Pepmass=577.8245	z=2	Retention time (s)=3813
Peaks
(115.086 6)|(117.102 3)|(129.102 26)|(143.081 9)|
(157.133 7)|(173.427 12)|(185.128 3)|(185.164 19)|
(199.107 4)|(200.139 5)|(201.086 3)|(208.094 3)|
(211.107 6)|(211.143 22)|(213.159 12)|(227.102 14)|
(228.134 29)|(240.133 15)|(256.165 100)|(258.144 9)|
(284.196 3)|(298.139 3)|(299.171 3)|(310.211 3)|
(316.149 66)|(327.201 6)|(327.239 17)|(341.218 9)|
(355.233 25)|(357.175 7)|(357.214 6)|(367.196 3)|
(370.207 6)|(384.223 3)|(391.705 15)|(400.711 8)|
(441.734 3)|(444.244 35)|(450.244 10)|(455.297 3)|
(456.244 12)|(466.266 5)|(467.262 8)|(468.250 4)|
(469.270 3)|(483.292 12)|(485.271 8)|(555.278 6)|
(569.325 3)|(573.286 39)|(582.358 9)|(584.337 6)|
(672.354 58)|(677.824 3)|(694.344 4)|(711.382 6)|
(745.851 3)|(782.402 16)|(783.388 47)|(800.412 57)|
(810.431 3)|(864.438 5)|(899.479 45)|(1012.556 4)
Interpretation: AAIVQVEKPEA 99%
PTMs: none
Error: +0.1 ppm
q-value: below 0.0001
From protein: Preprotein translocase, YajC subunit (yajC, C0CVK0)
Stretches of unproven order: P9-A11
Peak labels:
ion	m/z
a2	115.086
b2	143.081
int. AI-CO	157.133
int. AI	185.128
int. IV-CO	185.164
int. PE-CO	199.107
int. VQ-CO	200.139
y2-H2O	201.086
int. IV	213.159
int. PE	227.102
int. VQ	228.134
int. EK-H2O	240.133
b3	256.165
int. EK	258.144
int. AIV	284.196
y3-H2O	298.139
y3	316.149
int. VQV	327.201
a4	327.239
int. IVQ	341.218
b4	355.233
int. QVE	357.175
int. VEK	357.214
y7-H2O²⁺	391.705
y7²⁺	400.711
y8-NH3²⁺	441.734
y4	444.244
y8²⁺	450.244
a5	455.297
int. VQVE	456.244
b5-NH3	466.266
b5	483.292
int. QVEK	485.271
y5-H2O	555.278
y5	573.286
b6	582.358
y6	672.354
y7-H2O	782.402
y7-NH3	783.388
y7	800.412
y8	899.479
y9	1012.556

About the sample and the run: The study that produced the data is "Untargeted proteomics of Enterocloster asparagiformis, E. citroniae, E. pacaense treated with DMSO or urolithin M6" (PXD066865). The sample: material: cell lysate; treatment: vehicle (DMSO); time: 4 h. The enzyme used for digestion was trypsin. Instrument: Orbitrap Fusion.